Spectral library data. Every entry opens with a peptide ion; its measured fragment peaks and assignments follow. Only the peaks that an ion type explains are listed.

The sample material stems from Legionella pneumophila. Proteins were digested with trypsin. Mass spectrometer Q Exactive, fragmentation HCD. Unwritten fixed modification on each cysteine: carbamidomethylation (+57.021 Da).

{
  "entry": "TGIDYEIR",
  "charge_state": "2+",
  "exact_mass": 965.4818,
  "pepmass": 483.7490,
  "peak_list": [[131.082, 16, "a2"], [136.076, 33, "imm Y"], [143.118, 12, "internal GI-28"], [158.092, 2, "y1-17"], [159.076, 28, "b2"], [171.113, 4, "internal GI"], [175.119, 12, "y1"], [201.123, 5, "internal ID-28"], [229.118, 6, "internal ID"], [251.102, 3, "internal DY-28"], [254.150, 4, "b3-18"], [271.176, 5, "y2-17"], [272.160, 4, "b3"], [279.097, 4, "internal DY"], [286.139, 4, "internal GID"], [288.203, 32, "y2"], [293.113, 6, "internal YE"], [387.187, 4, "b4"], [408.140, 5, "internal DYE"], [417.245, 9, "y3"], [580.309, 52, "y4"], [677.326, 2, "y5-18"], [678.310, 2, "y5-17"], [695.336, 100, "y5"], [808.420, 21, "y6"], [865.441, 24, "y7"]]
}
Match probability: 0.99

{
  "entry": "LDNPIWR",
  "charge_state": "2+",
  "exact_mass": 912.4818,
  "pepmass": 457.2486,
  "peak_list": [[175.119, 16, "y1"], [183.149, 5, "internal PI-28"], [201.123, 28, "a2"], [211.144, 2, "internal PI"], [229.118, 37, "b2"], [230.077, 3, "internal DN"], [286.171, 17, "y4^2+"], [315.166, 2, "a3"], [325.187, 3, "internal NPI"], [334.679, 1, "y5-17^2+"], [343.161, 5, "b3"], [343.193, 3, "y5^2+"], [344.172, 7, "y2-17"], [361.198, 20, "y2"], [440.214, 2, "b4"], [474.282, 12, "y3"], [553.324, 1, "y4-18"], [554.308, 6, "y4-17"], [571.335, 100, "y4"], [668.351, 6, "y5-17"], [685.378, 65, "y5"], [783.378, 5, "y6-17"], [800.405, 50, "y6"]]
}
Match probability: 0.99

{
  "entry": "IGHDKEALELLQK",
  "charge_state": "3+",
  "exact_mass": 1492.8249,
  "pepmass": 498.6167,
  "peak_list": [[101.072, 35, "imm Q"], [102.056, 21, "imm E"], [110.072, 52, "imm H"], [129.103, 100, "y1-18"], [130.087, 49, "y1-17"], [143.118, 18, "a2"], [147.113, 80, "y1"], [157.134, 31, "internal AL-28"], [171.113, 23, "b2"], [185.129, 20, "internal AL"], [195.088, 35, "internal GH"], [215.139, 29, "internal LE-28"], [242.150, 28, "internal LQ"], [243.134, 35, "internal LE"], [253.094, 26, "internal HD"], [257.161, 42, "y2-18"], [258.145, 63, "y2-17"], [275.172, 50, "y2"], [308.172, 20, "b3"], [310.115, 19, "internal GHD"], [356.218, 14, "internal LEL"], [376.191, 27, "b7^2+"], [388.256, 54, "y3"], [423.199, 17, "b4"], [432.733, 19, "b8^2+"], [441.914, 36, "y11^3+"], [460.922, 26, "y12^3+"], [501.340, 78, "y4"], [553.797, 30, "b10^2+"], [612.372, 22, "y5-18"], [630.383, 100, "y5"], [662.327, 15, "b6-18"], [662.369, 17, "y11^2+"], [690.880, 57, "y12^2+"], [743.468, 32, "y6"], [751.374, 40, "b7"], [814.505, 27, "y7"], [864.459, 14, "b8"], [943.546, 13, "y8"], [993.503, 28, "b9"], [1106.587, 22, "b10"], [1186.671, 14, "y10"]]
}
Match probability: 0.99

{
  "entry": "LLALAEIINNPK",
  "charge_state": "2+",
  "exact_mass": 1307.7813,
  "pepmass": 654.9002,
  "peak_list": [[129.103, 11, "y1-18"], [147.113, 7, "y1"], [157.134, 33, "internal LA-28"], [185.129, 42, "internal LA"], [199.181, 96, "a2"], [201.087, 6, "internal AE"], [227.176, 100, "b2"], [228.135, 7, "internal IN"], [244.166, 19, "y2"], [256.166, 12, "internal ALA"], [298.213, 97, "b3"], [314.171, 15, "internal LAE"], [358.209, 14, "y3"], [369.250, 17, "internal LALA"], [383.302, 9, "a4"], [385.208, 10, "internal ALAE"], [411.297, 7, "b4"], [427.255, 8, "internal LAEI"], [455.226, 10, "y4-17"], [472.252, 27, "y4"], [585.337, 33, "y5"], [611.378, 11, "b6"], [698.421, 38, "y6"], [827.464, 53, "y7"], [898.501, 78, "y8"], [1011.586, 33, "y9"], [1082.623, 59, "y10"]]
}
Match probability: 0.99

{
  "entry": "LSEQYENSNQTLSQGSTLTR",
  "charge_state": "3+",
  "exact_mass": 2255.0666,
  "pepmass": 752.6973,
  "peak_list": [[101.071, 10, "imm Q"], [102.055, 4, "imm E"], [136.076, 7, "imm Y"], [173.128, 7, "a2"], [175.119, 11, "y1"], [183.113, 7, "b2-18"], [187.144, 5, "internal TL-28"], [199.071, 4, "internal SE-18"], [201.123, 14, "b2"], [202.082, 5, "internal NS"], [215.139, 3, "internal TL"], [216.098, 8, "internal SQ"], [217.082, 5, "internal SE"], [240.098, 9, "internal EQ-18"], [243.109, 3, "internal NQ"], [258.108, 9, "internal EQ"], [276.166, 13, "y2"], [293.113, 4, "internal YE"], [312.155, 11, "b3-18"], [330.166, 4, "b3"], [345.140, 8, "internal SEQ"], [372.704, 4, "y7-18^2+"], [389.250, 7, "y3"], [440.214, 3, "b4-18"], [444.183, 3, "internal NSNQ"], [458.224, 14, "b4"], [490.298, 9, "y4"], [508.204, 3, "internal SEQY"], [577.330, 13, "y5"], [593.294, 3, "a5"], [621.288, 9, "b5"], [634.352, 72, "y6"], [732.319, 3, "b6-18"], [745.381, 5, "y7-17"], [750.331, 7, "b6"], [762.410, 33, "y7"], [831.431, 7, "y8-18"], [832.413, 5, "y8-17"], [849.442, 100, "y8"], [864.375, 3, "b7"], [962.526, 31, "y9"], [1063.574, 19, "y10"], [1065.447, 3, "b9"], [1276.543, 5, "b11-18"]]
}
Match probability: 0.99

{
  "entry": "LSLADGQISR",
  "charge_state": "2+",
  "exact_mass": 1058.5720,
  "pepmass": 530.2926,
  "peak_list": [[101.071, 4, "imm Q"], [157.133, 17, "internal LA-28"], [173.128, 46, "a2"], [175.119, 10, "y1"], [183.113, 7, "b2-18"], [185.128, 12, "internal LA"], [201.123, 42, "b2"], [262.151, 9, "y2"], [272.160, 4, "internal SLA"], [296.196, 29, "b3-18"], [300.155, 4, "internal LAD"], [301.114, 4, "internal DGQ"], [314.207, 6, "b3"], [375.234, 9, "y3"], [385.244, 3, "b4"], [387.187, 2, "internal SLAD"], [503.293, 4, "y4"], [560.315, 62, "y5"], [658.315, 3, "y6-17"], [675.342, 77, "y6"], [728.368, 3, "y7-18"], [746.379, 100, "y7"], [859.463, 43, "y8"], [928.484, 7, "y9-18"], [946.494, 38, "y9"]]
}
Match probability: 0.99